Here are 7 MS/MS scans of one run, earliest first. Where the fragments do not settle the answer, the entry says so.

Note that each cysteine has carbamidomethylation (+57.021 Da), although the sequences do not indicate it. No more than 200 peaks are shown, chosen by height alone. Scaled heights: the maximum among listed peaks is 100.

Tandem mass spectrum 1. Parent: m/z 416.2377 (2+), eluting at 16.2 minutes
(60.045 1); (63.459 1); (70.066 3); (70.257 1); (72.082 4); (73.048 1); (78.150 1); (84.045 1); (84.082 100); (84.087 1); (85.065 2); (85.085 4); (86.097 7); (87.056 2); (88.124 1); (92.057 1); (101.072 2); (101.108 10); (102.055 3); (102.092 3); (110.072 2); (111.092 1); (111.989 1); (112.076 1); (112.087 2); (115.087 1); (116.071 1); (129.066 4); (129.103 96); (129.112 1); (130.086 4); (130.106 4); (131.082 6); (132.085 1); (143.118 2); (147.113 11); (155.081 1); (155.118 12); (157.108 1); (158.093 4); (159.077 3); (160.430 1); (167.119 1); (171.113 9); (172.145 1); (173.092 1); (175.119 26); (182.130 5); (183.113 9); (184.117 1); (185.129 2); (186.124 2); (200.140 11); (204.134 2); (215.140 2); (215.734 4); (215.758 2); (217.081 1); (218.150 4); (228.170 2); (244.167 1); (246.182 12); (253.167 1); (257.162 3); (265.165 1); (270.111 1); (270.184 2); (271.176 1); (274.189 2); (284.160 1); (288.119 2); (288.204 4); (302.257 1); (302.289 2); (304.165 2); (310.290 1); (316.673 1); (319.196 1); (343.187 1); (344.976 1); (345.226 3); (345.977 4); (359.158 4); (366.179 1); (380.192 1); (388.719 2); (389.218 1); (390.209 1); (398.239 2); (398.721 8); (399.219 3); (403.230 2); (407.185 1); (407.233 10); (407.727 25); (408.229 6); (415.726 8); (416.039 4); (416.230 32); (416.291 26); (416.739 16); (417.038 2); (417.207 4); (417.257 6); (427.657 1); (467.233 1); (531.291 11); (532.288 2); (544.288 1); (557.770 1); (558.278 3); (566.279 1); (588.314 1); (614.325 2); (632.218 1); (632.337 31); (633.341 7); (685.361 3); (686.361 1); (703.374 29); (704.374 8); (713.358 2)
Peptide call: KATDAAVR, probability 0.90
Formula: C34H62N12O12
Monoisotopic mass: 830.4610 Da
Organism: Ectocarpus siliculosus
Precursor neutral mass: 830.461 Da
Assignments: 72.082 [imm V], 84.082 [imm K-NH3], 85.085 [imm K-NH3 M+1], 101.108 [a1], 112.087 [imm R-NH3], 157.108 [y1-H2O], 158.093 [y1-NH3], 172.145 [a2], 175.119 [y1], 182.130 [b2-H2O], 183.113 [b2-NH3], 184.117 [b2-NH3 M+1], 200.140 [b2], 257.162 [y2-NH3], 270.111 [internal-ATD-H2O], 274.189 [y2], 284.160 [b3-NH3], 288.119 [internal-ATD], 316.673 [y6++], 343.187 [y7-H2O++], 345.226 [y3], 359.158 [internal-ATDA], 407.233 [p-H2O++], 407.727 [p-NH3++], 408.229 [p-NH3++ M+1], 531.291 [y5], 614.325 [y6-H2O], 632.337 [y6], 633.341 [y6 M+1], 685.361 [y7-H2O], 686.361 [y7-H2O M+1], 703.374 [y7], 704.374 [y7 M+1]

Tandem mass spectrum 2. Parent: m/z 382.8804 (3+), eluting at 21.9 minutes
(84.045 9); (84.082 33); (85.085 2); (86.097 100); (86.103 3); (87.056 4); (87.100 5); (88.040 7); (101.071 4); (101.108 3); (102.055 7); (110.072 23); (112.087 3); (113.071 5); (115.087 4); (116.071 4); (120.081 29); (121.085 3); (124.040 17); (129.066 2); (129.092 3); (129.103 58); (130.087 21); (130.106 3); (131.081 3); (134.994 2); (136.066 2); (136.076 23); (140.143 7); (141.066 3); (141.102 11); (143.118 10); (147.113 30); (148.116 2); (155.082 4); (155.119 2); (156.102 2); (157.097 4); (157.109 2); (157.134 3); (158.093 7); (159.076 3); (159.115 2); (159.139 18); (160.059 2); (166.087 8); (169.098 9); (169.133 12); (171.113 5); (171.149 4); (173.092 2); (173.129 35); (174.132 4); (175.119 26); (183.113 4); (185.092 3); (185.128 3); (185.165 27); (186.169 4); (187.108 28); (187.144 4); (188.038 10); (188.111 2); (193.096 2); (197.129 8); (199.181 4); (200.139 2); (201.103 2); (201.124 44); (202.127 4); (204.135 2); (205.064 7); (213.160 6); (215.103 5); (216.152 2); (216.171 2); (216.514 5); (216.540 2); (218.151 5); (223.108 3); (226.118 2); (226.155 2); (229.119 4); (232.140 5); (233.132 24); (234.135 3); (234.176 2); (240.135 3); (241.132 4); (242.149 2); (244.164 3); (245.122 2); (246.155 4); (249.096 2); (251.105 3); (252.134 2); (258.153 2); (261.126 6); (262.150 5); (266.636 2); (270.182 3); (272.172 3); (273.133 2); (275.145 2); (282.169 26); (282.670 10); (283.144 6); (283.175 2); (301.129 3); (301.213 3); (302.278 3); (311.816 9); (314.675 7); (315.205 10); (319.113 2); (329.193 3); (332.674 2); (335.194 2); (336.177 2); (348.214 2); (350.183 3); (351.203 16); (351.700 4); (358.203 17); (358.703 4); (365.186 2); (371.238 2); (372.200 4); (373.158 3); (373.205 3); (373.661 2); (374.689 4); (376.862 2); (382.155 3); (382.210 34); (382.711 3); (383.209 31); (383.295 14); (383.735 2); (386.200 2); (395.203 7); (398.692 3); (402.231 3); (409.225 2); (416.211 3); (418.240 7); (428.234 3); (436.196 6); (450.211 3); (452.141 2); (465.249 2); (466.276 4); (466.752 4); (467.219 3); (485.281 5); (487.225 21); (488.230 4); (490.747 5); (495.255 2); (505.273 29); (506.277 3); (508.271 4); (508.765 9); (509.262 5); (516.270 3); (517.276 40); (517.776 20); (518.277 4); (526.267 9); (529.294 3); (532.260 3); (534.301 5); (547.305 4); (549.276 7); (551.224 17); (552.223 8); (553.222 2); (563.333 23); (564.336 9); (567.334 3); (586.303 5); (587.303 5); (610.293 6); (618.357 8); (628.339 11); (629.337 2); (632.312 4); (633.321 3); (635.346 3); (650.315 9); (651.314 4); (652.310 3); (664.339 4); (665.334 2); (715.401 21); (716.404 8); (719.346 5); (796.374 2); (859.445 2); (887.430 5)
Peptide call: ITRYPNSPAK, probability 0.90
Formula: C51H83N15O15
Monoisotopic mass: 1145.6193 Da
Organism: Ectocarpus siliculosus
Precursor neutral mass: 1145.619 Da
Assignments: 84.082 [imm K-NH3], 85.085 [imm K-NH3 M+1], 86.097 [imm L/I], 87.056 [imm N], 87.100 [imm L/I M+1], 101.108 [imm K], 112.087 [imm R-NH3], 129.103 [y1-H2O], 130.087 [y1-NH3], 130.106 [y1-H2O M+1], 136.076 [imm Y], 147.113 [y1], 148.116 [y1 M+1], 187.144 [a2], 197.129 [b2-H2O], 200.139 [y2-H2O], 201.124 [y2-NH3], 202.127 [y2-NH3 M+1], 218.151 [y2], 315.205 [y3], 371.238 [b3], 465.249 [b8++], 466.752 [y8++], 508.271 [y9-H2O++], 508.765 [y9-NH3++], 509.262 [y9-NH3++ M+1], 517.276 [y9++], 517.776 [y9++ M+1], 518.277 [internal-TRYP], 534.301 [b4]

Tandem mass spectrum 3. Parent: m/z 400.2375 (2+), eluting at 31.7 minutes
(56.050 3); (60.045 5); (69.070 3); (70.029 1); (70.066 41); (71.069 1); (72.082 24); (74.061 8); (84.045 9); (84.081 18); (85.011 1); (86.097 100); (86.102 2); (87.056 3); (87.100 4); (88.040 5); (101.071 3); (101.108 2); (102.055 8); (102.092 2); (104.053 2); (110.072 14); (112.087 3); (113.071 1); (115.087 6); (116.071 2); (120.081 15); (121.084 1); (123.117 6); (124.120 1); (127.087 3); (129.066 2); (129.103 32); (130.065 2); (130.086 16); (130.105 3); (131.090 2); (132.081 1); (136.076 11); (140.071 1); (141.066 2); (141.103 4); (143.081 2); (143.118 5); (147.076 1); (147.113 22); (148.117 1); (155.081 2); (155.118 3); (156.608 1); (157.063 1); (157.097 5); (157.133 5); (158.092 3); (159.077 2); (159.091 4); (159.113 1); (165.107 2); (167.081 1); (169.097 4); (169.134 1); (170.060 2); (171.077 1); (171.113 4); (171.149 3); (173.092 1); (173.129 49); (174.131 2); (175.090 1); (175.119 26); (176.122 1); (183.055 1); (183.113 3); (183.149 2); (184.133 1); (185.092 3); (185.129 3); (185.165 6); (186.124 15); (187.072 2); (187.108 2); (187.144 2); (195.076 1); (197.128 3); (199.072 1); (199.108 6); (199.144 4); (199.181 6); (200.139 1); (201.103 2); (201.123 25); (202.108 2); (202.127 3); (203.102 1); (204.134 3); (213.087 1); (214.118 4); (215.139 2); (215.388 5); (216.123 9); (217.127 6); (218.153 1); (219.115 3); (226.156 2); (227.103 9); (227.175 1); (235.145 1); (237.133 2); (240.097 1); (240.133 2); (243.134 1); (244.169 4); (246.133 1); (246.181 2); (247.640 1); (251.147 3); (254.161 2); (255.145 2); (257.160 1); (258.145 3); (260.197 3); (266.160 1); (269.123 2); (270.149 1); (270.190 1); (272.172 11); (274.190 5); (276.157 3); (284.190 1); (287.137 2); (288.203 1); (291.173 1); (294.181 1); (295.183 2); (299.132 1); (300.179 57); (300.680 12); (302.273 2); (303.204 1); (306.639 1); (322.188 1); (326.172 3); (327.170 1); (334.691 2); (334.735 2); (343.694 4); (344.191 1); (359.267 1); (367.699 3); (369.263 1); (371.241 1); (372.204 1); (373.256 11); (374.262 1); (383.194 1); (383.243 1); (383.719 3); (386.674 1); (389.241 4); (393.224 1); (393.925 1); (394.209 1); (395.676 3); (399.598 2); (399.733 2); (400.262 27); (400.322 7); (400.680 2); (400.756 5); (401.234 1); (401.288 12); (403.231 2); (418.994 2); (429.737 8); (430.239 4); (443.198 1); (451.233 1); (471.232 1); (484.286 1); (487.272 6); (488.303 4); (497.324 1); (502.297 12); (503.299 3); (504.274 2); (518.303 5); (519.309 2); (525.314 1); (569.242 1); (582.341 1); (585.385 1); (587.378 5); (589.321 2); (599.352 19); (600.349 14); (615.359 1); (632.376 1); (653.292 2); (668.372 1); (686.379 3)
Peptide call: ISPEVVR, probability 0.90
Formula: C35H62N10O11
Monoisotopic mass: 798.4600 Da
Organism: Ectocarpus siliculosus
Precursor neutral mass: 798.460 Da
Assignments: 60.045 [imm S], 70.066 [imm P], 71.069 [imm P M+1], 72.082 [imm V], 84.045 [imm E-H2O], 86.097 [imm L/I], 87.100 [imm L/I M+1], 102.055 [imm E], 112.087 [imm R-NH3], 157.097 [internal-SP-CO], 158.092 [y1-NH3], 167.081 [internal-SP-H2O], 171.149 [internal-VV-CO], 173.129 [a2], 174.131 [a2 M+1], 175.119 [y1], 176.122 [y1 M+1], 183.113 [b2-H2O], 185.092 [internal-SP], 199.108 [internal-PE-CO], 199.144 [internal-VV], 201.123 [b2], 202.127 [b2 M+1], 227.103 [internal-PE], 257.160 [y2-NH3], 274.190 [y2], 291.173 [y5-H2O++], 300.179 [y5++], 300.680 [y5++ M+1], 326.172 [internal-PEV], 334.691 [y6-H2O++], 343.694 [y6++], 373.256 [y3], 374.262 [y3 M+1], 484.286 [y4-H2O], 502.297 [y4], 503.299 [y4 M+1], 599.352 [y5], 668.372 [y6-H2O], 686.379 [y6]

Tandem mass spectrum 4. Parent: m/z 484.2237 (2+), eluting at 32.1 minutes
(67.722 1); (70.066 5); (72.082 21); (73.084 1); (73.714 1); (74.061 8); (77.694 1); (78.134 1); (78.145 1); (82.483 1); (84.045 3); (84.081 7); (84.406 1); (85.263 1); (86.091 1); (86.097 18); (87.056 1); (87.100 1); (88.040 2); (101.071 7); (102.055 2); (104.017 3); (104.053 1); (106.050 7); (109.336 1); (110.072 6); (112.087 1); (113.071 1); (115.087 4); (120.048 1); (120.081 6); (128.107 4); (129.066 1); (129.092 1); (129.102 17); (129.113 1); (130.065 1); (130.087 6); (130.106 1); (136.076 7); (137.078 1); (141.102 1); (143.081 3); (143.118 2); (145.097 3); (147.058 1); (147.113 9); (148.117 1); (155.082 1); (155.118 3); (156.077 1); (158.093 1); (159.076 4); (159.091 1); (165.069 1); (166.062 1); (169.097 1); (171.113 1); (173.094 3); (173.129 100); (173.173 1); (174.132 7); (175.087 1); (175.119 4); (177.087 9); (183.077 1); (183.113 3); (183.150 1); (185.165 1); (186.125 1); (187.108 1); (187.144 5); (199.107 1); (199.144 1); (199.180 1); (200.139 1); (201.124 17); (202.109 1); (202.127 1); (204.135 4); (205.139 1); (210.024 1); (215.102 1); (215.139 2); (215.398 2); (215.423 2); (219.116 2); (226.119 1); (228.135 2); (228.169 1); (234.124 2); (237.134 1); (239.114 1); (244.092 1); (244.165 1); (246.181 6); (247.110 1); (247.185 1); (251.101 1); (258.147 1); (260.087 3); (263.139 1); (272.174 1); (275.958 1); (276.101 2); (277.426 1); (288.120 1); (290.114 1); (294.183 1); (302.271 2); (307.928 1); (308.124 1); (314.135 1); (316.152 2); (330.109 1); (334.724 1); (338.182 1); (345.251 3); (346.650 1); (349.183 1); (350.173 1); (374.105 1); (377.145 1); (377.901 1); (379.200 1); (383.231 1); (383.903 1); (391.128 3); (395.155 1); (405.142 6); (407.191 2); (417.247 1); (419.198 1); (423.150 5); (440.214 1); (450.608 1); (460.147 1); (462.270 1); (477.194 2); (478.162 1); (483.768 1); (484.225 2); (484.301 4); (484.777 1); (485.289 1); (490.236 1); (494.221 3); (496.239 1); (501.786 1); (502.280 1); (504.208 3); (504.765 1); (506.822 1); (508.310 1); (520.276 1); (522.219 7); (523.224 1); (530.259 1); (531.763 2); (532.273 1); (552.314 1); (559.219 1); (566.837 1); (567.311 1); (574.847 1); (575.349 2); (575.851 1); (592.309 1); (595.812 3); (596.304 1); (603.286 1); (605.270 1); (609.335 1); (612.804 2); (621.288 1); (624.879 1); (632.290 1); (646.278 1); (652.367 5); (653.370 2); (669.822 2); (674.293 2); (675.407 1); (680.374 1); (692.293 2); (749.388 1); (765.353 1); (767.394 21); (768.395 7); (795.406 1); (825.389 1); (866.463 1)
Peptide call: TLM[+15.9949]QDSVAS, probability 0.80
Precursor neutral mass: 966.433 Da
Assignments: 72.082 [imm V], 73.084 [imm V M+1], 74.061 [a1], 84.045 [imm Q-NH3], 86.097 [imm L/I], 87.100 [imm L/I M+1], 88.040 [y1-H2O], 101.071 [imm Q], 104.053 [imm M], 106.050 [y1], 159.076 [y2-H2O], 177.087 [y2], 187.144 [a2], 215.139 [b2], 258.147 [y3-H2O], 484.225 [p++], 490.236 [b4], 605.270 [b5], 692.293 [b6]
Likely interfering peptide: TVDGSYVVK, charge 2, m/z 484.26; its peaks: 147.113 [y1], 201.124 [b2], 246.181 [y2], 316.152 [b3], 345.251 [y3], 652.367 [y6], 767.394 [y7], 866.463 [y8]

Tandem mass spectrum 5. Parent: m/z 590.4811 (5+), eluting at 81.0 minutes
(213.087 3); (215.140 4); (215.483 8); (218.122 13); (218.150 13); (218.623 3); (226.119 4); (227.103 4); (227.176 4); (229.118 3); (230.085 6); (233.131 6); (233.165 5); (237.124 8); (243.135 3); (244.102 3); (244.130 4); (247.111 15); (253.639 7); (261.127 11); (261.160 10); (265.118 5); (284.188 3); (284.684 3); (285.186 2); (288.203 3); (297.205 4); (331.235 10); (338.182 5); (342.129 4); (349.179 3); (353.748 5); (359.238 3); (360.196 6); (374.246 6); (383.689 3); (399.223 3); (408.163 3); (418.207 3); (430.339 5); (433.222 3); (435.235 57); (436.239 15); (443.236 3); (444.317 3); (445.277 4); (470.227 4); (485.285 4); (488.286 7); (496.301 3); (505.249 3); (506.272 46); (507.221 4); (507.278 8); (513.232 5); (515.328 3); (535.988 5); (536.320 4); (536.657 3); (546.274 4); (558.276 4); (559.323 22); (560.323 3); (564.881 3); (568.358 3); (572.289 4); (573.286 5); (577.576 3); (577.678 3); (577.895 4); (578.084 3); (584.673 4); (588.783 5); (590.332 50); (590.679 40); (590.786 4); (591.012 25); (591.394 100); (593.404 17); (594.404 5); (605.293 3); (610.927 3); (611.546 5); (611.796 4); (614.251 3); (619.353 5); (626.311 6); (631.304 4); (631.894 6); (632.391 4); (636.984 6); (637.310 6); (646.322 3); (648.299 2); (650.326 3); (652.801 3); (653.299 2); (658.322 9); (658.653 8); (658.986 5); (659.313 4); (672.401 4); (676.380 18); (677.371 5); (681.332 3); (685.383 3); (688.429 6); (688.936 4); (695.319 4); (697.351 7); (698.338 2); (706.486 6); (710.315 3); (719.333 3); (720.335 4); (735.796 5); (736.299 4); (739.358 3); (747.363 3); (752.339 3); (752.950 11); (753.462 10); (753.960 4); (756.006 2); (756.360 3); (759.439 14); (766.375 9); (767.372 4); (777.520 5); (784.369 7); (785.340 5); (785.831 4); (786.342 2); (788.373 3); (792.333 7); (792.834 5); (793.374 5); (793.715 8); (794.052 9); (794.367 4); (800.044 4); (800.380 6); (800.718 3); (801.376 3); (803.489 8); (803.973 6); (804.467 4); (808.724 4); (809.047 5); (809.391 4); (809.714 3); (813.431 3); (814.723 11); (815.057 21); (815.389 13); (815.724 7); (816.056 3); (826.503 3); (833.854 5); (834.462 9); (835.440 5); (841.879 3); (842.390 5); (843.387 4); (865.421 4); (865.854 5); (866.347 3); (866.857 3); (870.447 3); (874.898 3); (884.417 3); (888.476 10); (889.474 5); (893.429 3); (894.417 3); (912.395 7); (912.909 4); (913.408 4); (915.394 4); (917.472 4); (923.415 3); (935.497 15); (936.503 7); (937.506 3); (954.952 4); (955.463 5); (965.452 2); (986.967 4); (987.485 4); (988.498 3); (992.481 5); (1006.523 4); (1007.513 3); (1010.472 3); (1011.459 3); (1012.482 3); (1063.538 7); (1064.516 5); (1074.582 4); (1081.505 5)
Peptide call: no reliable match
Precursor neutral mass: 2947.369 Da

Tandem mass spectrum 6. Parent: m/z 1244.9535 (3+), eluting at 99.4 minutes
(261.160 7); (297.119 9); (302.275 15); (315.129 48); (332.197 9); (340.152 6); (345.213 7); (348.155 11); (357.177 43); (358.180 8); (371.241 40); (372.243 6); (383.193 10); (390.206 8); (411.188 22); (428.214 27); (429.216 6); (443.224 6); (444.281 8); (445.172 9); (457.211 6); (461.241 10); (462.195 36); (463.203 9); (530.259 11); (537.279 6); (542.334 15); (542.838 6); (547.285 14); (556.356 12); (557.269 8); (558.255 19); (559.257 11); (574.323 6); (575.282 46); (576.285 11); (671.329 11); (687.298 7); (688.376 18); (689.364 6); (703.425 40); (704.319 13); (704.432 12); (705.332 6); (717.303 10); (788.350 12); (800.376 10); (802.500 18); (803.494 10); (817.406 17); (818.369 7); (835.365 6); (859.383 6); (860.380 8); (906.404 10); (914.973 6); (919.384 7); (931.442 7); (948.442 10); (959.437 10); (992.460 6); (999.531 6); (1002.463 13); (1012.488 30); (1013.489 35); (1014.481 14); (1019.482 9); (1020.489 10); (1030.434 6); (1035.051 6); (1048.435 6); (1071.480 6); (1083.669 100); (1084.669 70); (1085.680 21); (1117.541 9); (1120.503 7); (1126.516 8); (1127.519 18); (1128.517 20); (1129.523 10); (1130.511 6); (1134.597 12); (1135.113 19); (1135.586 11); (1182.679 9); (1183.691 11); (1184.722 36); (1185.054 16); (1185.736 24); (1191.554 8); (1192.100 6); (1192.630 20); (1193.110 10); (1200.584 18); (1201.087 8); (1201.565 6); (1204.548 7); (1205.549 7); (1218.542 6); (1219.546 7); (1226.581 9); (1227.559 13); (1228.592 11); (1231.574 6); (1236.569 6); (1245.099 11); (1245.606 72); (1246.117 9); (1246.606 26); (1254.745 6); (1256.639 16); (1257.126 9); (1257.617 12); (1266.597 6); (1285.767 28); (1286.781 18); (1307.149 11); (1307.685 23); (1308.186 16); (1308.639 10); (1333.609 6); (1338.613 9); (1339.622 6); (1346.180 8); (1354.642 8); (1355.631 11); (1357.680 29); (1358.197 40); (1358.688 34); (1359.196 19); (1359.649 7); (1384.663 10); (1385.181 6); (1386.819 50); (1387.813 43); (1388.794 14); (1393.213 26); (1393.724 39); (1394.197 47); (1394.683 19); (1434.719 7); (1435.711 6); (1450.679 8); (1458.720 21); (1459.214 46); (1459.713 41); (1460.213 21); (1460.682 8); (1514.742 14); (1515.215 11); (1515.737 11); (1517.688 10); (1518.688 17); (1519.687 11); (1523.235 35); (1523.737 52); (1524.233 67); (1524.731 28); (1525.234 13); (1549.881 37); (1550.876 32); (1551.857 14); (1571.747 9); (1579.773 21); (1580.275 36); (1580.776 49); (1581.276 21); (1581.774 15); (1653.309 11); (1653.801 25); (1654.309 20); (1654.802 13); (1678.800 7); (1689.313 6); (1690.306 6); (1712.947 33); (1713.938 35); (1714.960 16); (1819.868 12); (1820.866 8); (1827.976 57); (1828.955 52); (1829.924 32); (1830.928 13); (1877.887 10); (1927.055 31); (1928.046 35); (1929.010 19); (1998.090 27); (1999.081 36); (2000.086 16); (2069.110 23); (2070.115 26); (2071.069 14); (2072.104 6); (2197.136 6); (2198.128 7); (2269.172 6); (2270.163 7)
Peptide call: unassigned
Precursor neutral mass: 3731.839 Da

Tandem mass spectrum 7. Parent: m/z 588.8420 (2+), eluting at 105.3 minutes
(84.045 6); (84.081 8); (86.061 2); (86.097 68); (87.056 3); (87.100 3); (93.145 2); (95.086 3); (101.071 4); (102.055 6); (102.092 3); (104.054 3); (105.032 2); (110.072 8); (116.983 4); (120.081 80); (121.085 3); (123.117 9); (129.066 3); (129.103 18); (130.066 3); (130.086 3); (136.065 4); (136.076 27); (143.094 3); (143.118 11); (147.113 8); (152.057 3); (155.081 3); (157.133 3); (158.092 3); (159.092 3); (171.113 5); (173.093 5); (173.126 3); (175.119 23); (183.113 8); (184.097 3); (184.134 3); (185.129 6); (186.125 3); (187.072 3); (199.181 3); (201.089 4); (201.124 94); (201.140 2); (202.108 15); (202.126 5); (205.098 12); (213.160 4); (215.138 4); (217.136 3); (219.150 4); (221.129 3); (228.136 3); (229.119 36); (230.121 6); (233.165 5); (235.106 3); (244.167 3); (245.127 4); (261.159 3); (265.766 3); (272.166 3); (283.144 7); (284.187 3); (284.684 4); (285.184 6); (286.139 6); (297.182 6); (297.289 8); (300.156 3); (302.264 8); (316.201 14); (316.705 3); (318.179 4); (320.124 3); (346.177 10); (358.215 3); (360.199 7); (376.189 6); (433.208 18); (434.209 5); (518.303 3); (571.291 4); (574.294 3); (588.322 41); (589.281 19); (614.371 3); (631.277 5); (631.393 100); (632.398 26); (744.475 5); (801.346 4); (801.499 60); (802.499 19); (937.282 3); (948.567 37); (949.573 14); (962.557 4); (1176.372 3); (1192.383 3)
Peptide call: DLFGLPFLVR, probability 0.75
Precursor neutral mass: 1175.669 Da
Assignments: 86.097 [imm L/I], 87.100 [imm L/I M+1], 120.081 [imm F], 121.085 [imm F M+1], 143.118 [internal-GL-CO], 158.092 [y1-NH3], 171.113 [internal-GL], 175.119 [y1], 201.124 [a2], 202.126 [a2 M+1], 205.098 [internal-FG], 213.160 [internal-LV], 229.119 [b2], 230.121 [b2 M+1], 233.165 [internal-LF-CO], 245.127 [internal-PF], 261.159 [internal-LF], 316.201 [y5++], 316.705 [y5++ M+1], 318.179 [internal-LFG], 358.215 [internal-LPF], 376.189 [b3], 433.208 [b4], 434.209 [b4 M+1], 614.371 [y5-NH3], 631.393 [y5], 632.398 [y5 M+1], 744.475 [y6], 801.499 [y7], 802.499 [y7 M+1], 948.567 [y8], 949.573 [y8 M+1]

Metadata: Taxonomy: Ectocarpus siliculosus. Sample details: strain: Ec32; material: histones from isolated nuclei; extract: acid-extracted histones, SDS-PAGE gel band, protease digest. Enzyme: trypsin. Acquisition: HCD on Q Exactive HF-X.